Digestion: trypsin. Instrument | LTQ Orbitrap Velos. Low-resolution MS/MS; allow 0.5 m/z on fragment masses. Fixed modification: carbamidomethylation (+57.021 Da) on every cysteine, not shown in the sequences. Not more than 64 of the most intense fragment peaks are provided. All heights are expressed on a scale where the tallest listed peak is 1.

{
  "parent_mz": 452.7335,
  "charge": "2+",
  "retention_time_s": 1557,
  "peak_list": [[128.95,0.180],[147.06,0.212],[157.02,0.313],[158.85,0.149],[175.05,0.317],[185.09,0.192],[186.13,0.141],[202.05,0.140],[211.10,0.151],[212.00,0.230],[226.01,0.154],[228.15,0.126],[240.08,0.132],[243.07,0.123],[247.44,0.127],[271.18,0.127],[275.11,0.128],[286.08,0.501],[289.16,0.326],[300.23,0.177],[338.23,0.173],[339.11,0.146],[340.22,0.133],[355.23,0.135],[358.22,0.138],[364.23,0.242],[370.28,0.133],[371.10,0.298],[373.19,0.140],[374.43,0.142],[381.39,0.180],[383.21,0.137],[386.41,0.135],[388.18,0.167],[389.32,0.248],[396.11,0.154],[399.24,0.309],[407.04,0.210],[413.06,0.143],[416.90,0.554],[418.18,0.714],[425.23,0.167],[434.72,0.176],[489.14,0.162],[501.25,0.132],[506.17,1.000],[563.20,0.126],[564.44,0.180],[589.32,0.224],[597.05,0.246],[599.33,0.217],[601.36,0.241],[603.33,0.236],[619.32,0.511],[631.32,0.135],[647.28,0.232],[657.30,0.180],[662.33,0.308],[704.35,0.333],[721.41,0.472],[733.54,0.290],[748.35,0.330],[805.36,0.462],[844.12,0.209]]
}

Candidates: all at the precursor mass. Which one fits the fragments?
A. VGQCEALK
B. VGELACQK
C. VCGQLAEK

B.

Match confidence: 99%
Fragment matches: [(147.06, "y1"), (157.02, "b2"), (275.11, "y2"), (286.08, "b3"), (399.24, "b4"), (418.18, "y3-NH3"), (489.14, "y4-NH3"), (506.17, "y4"), (619.32, "y5"), (748.35, "y6"), (805.36, "y7")]